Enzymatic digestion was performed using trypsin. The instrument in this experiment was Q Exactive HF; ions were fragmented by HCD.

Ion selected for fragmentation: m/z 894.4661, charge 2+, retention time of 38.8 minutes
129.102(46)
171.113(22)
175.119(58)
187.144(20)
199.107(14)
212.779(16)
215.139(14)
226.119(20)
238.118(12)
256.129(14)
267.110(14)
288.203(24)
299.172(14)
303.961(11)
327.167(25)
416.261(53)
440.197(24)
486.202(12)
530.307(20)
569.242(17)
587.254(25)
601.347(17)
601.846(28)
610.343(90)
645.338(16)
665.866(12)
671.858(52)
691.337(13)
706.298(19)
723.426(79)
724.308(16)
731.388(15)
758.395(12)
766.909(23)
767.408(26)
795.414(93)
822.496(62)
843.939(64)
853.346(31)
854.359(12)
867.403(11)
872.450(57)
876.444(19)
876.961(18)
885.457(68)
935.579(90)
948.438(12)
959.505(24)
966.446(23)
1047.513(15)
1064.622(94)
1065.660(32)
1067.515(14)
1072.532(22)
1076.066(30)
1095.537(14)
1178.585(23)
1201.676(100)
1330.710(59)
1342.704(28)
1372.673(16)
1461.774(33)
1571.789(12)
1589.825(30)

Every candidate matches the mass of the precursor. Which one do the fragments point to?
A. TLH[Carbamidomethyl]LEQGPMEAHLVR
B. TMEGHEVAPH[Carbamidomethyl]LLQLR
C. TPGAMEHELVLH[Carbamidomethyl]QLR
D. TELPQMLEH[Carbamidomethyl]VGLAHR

Answer: C
Tally of matched b and y ions: 3 for A, 5 for B, 27 for C and 2 for D.

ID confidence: 0.90
Identified fragments:
175.119: y1
288.203: y2
416.261: y3
610.343: y4
723.426: y5
822.496: y6
935.579: y7
1064.622: y8
1201.676: y9
601.347: y9^2
1330.710: y10
665.866: y10^2
1461.774: y11
731.388: y11^2
766.909: y12^2
1589.825: y13
795.414: y13^2
843.939: y14^2
199.107: b2
256.129: b3
327.167: b4
587.254: b6
724.308: b7
853.346: b8
966.446: b9
1178.585: b11
1372.673: b12
758.395: y12-NH3^2
238.118: b3-H2O
440.197: b5-H2O
569.242: b6-H2O
706.298: b7-H2O
948.438: b9-H2O
171.113: a2
299.172: a4
885.457: p-H2O^2
226.119: internal PGA
267.110: internal EH
486.202: internal PGAME
767.408: y12^2+i